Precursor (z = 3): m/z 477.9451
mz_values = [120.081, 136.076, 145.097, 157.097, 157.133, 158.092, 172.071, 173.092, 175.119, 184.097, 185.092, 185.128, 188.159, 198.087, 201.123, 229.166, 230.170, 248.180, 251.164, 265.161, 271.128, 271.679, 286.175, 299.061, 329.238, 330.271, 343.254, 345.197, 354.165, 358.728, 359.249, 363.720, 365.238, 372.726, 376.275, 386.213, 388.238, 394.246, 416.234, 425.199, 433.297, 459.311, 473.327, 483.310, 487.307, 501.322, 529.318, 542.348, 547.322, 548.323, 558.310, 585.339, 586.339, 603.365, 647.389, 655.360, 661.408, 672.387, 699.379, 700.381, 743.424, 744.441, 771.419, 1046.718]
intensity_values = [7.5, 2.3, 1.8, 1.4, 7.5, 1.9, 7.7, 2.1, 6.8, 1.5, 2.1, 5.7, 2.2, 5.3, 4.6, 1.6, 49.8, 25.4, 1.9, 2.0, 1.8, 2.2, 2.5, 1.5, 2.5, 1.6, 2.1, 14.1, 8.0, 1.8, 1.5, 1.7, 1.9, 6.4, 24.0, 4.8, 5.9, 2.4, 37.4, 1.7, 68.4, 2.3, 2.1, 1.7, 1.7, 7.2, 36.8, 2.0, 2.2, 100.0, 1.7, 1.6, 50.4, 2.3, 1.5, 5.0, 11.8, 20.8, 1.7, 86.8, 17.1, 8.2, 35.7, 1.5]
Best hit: (+229.16)-DALGNAIDGK(+229.16) (0.99)
PTMs: a TMT 6/10/11-plex tag on the N-terminus and a TMT 6/10/11-plex tag on K10
Monoisotopic mass: 1430.8135 Da
Error: -0.0 ppm
Intensity explained: 80%
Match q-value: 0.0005
Peptide ends: one end was not made by the enzyme
Residues whose order the peaks leave open: none
Fragment matches: 157.133 internal-AL-CO | 172.071 internal-GN | 185.128 internal-AL | 230.170 intact tag | 345.197 b1 | 359.249 y1-NH3 | 376.275 y1 | 388.238 a2 | 416.234 b2 | 433.297 y2 | 501.322 a3 | 529.318 b3 | 548.323 y3 | 586.339 b4 | 661.408 y4 | 672.387 a5 | 700.381 b5 | 743.424 a6 | 771.419 b6

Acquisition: Sampled organism(s): Homo sapiens. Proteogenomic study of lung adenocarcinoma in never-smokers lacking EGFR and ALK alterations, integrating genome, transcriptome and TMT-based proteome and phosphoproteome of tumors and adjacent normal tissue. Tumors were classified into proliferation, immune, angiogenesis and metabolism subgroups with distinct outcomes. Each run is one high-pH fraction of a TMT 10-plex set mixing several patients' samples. Recorded for this sample: material: lung tissue; clinical group: never-smoker lung adenocarcinoma without EGFR or ALK alteration; extract: tryptic peptides, high-pH reversed-phase fraction, global proteome; fraction: 11. Digestion protease: trypsin. For these measurements the instrument was Q Exactive and fragmentation was done by HCD.